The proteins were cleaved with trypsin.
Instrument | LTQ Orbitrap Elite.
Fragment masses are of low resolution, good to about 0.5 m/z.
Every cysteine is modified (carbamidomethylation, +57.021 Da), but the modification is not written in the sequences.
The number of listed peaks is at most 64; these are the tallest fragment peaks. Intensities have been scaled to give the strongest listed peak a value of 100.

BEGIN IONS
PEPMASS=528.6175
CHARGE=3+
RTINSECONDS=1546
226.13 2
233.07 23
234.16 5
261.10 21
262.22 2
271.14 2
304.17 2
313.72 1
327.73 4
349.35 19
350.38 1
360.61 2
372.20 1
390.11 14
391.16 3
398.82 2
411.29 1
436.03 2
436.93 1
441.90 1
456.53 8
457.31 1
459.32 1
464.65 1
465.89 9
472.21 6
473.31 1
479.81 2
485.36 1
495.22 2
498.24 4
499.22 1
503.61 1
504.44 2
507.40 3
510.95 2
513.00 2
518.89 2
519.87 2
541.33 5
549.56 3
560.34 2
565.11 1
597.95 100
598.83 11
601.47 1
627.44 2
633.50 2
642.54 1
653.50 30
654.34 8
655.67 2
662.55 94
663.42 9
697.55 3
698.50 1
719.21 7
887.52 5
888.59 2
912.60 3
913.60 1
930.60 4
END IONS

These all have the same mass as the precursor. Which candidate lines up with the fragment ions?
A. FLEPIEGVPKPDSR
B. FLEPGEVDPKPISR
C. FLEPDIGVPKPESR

Answer: B, FLEPGEVDPKPISR. Matched b and y ions by option: 8 for A, 11 for B and 8 for C.

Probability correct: 99%
Fragment assignments: 472.21: y4 | 349.35: y6++ | 597.95: y11++ | 662.55: y12++ | 261.10: b2 | 390.11: b3 | 233.07: a2 | 653.50: y12-H2O++ or b12-NH3++ | 391.16: b3 iso1 | 473.31: y4 iso1